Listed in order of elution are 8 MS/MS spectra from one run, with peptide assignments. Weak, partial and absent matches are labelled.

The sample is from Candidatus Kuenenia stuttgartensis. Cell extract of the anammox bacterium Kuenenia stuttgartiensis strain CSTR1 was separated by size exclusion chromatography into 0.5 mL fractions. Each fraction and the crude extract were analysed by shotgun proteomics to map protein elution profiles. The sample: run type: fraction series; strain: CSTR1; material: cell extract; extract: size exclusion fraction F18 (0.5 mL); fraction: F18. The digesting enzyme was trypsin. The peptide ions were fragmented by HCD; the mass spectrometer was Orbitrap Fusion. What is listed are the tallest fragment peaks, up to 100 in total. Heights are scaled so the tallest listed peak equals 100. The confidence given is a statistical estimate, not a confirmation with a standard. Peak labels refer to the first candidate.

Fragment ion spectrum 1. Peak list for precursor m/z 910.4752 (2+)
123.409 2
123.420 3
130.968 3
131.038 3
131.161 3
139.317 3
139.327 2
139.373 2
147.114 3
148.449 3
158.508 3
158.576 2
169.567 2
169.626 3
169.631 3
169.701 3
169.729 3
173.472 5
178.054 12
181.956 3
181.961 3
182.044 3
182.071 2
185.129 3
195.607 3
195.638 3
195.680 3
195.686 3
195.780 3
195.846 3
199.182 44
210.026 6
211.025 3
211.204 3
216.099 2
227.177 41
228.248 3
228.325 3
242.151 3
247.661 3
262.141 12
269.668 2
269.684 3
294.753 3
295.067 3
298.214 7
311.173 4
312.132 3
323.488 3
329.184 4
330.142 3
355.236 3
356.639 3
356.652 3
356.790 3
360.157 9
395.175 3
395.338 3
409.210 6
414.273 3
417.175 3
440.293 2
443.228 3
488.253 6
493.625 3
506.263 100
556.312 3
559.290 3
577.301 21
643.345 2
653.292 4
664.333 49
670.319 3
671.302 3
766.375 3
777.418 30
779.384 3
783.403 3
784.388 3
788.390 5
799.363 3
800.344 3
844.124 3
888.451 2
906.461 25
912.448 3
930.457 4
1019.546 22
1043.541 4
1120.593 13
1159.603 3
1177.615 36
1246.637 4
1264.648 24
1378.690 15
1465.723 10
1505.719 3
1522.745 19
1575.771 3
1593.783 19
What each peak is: 147.114: y1+, 185.129: internal LA, 199.182: a2+, 216.099: internal AGS, 227.177: b2+, 242.151: internal LAG, 262.141: y2+, 298.214: b3+, 329.184: internal LAGS, 330.142: internal AGSN, 355.236: b4+, 360.157: internal PFD, 409.210: y3+, 488.253: y4-H2O+, 506.263: y4+, 556.312: b6+, 559.290: y5-H2O+, 577.301: y5+, 643.345: b7+, 664.333: y6+, 777.418: y7+, 783.403: b9-H2O+, 784.388: b9-NH3+, 788.390: y16-H2O++, 888.451: y8-H2O+, 906.461: y8+, 1019.546: y9+, 1043.541: b11+, 1120.593: y10+, 1159.603: y11-H2O+, 1177.615: y11+, 1246.637: y12-H2O+, 1264.648: y12+, 1378.690: y13+, 1465.723: y14+, 1505.719: y15-NH3+, 1522.745: y15+, 1575.771: y16-H2O+, 1593.783: y16+
Ranking:
#1 ILAGSNSGTLEISAPFDK - secure, 99%

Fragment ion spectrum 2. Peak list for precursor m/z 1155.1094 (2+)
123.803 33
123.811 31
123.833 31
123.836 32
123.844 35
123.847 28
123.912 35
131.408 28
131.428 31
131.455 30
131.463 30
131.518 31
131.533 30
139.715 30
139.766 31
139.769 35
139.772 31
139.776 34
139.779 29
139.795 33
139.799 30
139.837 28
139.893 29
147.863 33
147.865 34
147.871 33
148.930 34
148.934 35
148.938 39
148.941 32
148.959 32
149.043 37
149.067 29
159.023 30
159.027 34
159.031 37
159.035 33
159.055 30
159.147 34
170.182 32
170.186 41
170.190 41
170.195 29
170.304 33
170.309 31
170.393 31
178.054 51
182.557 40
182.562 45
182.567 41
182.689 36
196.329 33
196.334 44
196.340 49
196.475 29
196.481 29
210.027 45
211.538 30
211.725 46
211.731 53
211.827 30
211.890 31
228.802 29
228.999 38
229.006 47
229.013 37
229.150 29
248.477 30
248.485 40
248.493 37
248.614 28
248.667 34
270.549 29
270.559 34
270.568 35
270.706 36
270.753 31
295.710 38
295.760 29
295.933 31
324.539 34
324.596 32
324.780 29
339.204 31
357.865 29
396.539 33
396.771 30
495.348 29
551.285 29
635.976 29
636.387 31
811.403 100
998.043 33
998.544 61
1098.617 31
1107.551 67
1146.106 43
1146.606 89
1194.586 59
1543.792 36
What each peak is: 551.285: y4+, 811.403: y6+, 998.043: y17++, 998.544: y17++ iso1, 1098.617: b9-NH3+, 1107.551: y9+, 1146.106: prec-H2O++, 1146.606: prec-NH3++, 1194.586: y10+, 1543.792: y13+
Ranking:
#1 QWPIQLHLVSPQAPYFQEK - probable, 90%

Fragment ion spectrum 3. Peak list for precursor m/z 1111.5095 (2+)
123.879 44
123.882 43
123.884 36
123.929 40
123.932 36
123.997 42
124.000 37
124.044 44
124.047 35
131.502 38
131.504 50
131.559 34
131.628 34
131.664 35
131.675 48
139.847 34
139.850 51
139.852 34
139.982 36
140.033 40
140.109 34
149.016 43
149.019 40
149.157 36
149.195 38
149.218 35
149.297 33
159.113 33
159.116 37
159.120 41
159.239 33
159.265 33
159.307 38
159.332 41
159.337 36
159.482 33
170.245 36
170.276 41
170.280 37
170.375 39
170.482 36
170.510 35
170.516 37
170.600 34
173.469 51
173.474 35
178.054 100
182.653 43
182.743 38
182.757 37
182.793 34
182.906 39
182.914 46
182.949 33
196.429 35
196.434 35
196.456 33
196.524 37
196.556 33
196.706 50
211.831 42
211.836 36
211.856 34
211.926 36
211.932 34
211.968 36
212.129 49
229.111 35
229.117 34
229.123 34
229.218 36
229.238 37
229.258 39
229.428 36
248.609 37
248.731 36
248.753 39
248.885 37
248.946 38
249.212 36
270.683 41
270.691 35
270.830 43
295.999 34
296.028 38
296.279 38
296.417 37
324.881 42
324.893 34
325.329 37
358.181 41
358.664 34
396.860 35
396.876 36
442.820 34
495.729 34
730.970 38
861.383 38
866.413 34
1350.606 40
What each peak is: 861.383: y7+, 1350.606: y11+
Ranking:
#1 ELAGLC[Carbamidomethyl]DLFVQDAFGNC[Carbamidomethyl]HR - uncertain, 60%
#2 other - uncertain, 40%

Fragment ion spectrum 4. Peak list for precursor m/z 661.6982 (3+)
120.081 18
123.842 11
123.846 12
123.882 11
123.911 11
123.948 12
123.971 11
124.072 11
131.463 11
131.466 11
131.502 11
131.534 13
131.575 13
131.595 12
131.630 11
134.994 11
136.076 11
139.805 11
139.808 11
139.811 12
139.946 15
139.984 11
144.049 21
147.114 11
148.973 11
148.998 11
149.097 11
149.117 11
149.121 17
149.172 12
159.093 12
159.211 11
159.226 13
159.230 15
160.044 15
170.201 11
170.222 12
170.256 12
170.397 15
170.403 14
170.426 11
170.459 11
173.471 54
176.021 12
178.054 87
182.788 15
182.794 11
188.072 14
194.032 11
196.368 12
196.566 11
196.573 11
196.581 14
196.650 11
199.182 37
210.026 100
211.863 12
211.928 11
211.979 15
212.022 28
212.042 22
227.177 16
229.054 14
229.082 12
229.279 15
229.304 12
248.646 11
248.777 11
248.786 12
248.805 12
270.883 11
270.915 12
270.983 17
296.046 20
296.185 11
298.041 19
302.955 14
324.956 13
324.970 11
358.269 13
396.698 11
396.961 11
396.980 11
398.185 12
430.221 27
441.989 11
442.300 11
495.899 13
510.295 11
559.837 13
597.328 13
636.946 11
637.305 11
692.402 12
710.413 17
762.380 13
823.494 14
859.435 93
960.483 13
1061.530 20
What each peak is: 131.575: y2++, 147.114: y1+, 159.093: immonium W, 199.182: a2+, 227.177: b2+, 430.221: y8++, 692.402: b7-H2O+, 710.413: b7+, 762.380: y7+, 823.494: b8+, 859.435: y8+, 960.483: y9+, 1061.530: y10+
Ranking:
#1 LLSPDIAIVTTPGGWISDK - secure, 98%

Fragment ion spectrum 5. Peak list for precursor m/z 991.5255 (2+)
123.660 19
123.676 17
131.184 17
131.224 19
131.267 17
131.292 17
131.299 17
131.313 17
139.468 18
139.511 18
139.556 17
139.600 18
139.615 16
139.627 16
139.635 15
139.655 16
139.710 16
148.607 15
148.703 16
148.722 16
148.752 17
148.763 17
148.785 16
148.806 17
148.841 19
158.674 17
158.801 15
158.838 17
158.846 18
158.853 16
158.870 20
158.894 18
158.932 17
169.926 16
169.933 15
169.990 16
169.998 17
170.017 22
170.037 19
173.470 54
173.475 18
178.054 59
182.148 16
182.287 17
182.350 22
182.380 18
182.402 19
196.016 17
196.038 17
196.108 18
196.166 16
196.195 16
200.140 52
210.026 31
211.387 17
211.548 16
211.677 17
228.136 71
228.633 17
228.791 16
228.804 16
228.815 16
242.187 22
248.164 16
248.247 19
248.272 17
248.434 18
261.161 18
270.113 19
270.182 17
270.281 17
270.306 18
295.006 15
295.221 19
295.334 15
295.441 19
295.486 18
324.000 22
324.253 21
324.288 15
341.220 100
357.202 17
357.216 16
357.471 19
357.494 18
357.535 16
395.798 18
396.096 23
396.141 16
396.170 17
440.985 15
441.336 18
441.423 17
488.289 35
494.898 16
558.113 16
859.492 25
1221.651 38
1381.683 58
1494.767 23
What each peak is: 200.140: a2+, 228.136: b2+, 242.187: y2-H2O+, 341.220: b3+, 488.289: b4+, 859.492: y8+, 1221.651: y12+, 1381.683: y13+, 1494.767: y14+
Ranking:
#1 NILFIC[Carbamidomethyl]GGTFSGVNEIIK - probable, 90%

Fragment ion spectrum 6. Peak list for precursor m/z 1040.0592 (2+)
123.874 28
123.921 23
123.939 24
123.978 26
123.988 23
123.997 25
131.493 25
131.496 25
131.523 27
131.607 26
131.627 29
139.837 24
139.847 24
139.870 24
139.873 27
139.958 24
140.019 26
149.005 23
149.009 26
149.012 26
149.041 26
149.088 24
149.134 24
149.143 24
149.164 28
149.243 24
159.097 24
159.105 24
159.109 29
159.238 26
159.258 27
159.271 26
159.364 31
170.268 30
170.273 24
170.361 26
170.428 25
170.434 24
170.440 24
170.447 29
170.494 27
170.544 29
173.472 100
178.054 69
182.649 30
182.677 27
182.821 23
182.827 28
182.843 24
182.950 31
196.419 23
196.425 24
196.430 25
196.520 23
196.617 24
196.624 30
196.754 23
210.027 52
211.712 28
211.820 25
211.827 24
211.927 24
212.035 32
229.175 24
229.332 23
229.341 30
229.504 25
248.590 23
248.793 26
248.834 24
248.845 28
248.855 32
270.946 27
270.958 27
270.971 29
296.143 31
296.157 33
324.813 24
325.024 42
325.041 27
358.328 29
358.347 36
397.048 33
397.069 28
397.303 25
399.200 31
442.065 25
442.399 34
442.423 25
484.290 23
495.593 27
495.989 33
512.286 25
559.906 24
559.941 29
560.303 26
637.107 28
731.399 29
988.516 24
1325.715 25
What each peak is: 399.200: b4+, 484.290: a5+, 512.286: b5+, 1325.715: y11+
Ranking:
#1 AVNNILEGILKDDFNYIK - uncertain, 60%
#2 other - uncertain, 40%

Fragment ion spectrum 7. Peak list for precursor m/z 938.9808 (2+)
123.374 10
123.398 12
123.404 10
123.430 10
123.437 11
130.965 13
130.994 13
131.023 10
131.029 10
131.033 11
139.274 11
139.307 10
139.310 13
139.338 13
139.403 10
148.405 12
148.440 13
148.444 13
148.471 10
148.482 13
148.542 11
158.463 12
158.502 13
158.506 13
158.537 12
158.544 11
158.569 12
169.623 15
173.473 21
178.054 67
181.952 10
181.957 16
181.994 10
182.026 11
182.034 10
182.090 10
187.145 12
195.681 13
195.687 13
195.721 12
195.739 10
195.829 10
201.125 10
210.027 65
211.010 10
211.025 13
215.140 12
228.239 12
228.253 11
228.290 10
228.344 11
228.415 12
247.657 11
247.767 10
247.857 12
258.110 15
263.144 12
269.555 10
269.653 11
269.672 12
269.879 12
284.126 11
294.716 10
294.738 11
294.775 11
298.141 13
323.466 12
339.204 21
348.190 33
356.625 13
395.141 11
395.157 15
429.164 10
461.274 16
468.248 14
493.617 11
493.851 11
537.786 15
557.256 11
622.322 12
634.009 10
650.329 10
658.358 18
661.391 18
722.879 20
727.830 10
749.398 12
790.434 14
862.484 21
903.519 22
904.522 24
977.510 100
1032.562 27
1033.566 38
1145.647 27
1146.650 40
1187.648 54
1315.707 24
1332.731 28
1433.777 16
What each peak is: 298.141: b3-H2O+, 348.190: y4+, 461.274: y5+, 661.391: y7+, 790.434: y8+, 903.519: y9+, 904.522: y9+ iso1, 1032.562: y10+, 1145.647: y11+
Ranking:
#1 VSEETWLELESLIGGSK - probable, 90%

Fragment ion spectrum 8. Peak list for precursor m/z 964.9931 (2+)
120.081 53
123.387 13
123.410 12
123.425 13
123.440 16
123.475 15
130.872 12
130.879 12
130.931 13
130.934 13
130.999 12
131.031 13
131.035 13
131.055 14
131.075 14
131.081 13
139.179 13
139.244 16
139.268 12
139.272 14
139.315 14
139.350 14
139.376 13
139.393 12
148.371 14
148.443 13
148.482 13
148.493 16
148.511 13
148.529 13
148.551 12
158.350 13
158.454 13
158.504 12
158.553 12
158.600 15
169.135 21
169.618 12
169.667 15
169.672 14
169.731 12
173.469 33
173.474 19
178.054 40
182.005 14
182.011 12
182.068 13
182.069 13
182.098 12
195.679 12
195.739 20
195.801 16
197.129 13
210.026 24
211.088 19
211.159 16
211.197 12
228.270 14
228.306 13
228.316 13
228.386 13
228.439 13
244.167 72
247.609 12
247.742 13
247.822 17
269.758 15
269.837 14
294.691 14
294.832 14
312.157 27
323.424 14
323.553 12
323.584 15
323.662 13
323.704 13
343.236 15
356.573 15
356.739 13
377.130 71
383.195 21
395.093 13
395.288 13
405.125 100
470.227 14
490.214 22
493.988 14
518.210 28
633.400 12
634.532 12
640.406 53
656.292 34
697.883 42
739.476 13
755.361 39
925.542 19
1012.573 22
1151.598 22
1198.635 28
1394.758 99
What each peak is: 120.081: immonium F, 244.167: y2+, 312.157: internal PVD, 343.236: y3+, 383.195: internal PVDA, 470.227: internal PVDAS, 640.406: y6+, 697.883: y14++, 739.476: y7+, 925.542: y9+, 1012.573: y10+, 1198.635: y12+, 1394.758: y14+
Ranking:
#1 C[Carbamidomethyl]GGFIPVDASGEVPSLVPK - probable, 90%